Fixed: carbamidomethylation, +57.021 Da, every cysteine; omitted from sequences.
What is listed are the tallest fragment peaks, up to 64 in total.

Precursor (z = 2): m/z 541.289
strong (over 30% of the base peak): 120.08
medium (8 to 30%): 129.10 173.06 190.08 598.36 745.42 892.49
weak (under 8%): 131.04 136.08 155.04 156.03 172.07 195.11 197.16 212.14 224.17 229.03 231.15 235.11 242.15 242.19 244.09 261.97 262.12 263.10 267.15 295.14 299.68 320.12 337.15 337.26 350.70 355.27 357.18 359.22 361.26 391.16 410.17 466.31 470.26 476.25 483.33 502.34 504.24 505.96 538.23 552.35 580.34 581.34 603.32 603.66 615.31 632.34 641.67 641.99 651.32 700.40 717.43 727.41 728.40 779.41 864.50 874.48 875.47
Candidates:
* KLLQDFFNG (confidence 0.99)
Modified residues: none
Elemental formula: C51H76N12O14
Theoretical neutral mass: 1080.5604 Da
Bond coverage: 6 of 8
Precursor neutral mass: 1080.563 Da
Residues the ladder does not order: K1-L2, N8-G9
Annotated peaks: 190.08 = y2 | 337.15 = y3 | 242.19 = b2 | 355.27 = b3 | 483.33 = b4 | 598.36 = b5 | 299.68 = b5++ | 745.42 = b6 | 892.49 = b7 | 172.07 = y2-H2O | 173.06 = y2-NH3 | 320.12 = y3-NH3 | 224.17 = b2-H2O | 337.26 = b3-H2O | 466.31 = b4-NH3 | 580.34 = b5-H2O | 727.41 = b6-H2O | 728.40 = b6-NH3 | 874.48 = b7-H2O | 875.47 = b7-NH3 | 717.43 = a6 | 864.50 = a7 | 235.11 = internal-DF-CO | 242.15 = internal-LQ | 244.09 = internal-QD | 262.12 = internal-FN | 263.10 = internal-DF | 267.15 = internal-FF-CO | 295.14 = internal-FF | 357.18 = internal-LQD | 391.16 = internal-QDF | 410.17 = internal-DFF | 470.26 = internal-LLQD | 504.24 = internal-LQDF | 538.23 = internal-QDFF | 120.08 = immonium F

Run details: The sample originates from Homo sapiens. Conditions of this sample: material: frontal cortex; clinical group: Alzheimer's disease. Enzyme: Lys-N. Fragment spectra were generated by HCD and measured on Orbitrap Eclipse.